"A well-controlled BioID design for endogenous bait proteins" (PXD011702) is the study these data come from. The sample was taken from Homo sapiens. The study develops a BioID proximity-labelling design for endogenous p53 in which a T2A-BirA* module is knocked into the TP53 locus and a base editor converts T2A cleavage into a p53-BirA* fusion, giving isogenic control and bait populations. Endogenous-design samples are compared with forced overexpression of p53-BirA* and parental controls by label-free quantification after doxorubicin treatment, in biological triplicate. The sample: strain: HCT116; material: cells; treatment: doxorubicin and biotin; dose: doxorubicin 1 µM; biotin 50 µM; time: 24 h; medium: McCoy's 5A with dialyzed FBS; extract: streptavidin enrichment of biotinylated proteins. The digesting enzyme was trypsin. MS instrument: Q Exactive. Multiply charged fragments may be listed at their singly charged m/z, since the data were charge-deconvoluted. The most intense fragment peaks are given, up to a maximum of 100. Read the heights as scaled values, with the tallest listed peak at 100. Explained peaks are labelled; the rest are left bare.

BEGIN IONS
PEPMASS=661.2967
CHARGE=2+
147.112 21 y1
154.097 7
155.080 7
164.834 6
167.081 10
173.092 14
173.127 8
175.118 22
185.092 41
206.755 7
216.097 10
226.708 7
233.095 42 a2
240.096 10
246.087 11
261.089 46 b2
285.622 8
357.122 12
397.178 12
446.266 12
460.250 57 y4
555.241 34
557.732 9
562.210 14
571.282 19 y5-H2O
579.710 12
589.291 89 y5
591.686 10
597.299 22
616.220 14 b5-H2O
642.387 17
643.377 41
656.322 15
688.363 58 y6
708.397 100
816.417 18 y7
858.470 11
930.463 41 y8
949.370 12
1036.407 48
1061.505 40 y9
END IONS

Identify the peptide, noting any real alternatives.
EMMNQVEGQQK
Confidence: very strong

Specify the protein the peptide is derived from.
Oxysterol-binding protein-related protein 10 (OSBPL10, Q9BXB5), residues 243 to 253.

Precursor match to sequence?
Calc. m/z 661.2974, error -1.0 ppm.

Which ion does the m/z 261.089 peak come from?
m/z 261.089 is assigned as b2, that is, the first 2 residues (EM), charge 1+.

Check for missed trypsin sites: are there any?
Count: 0.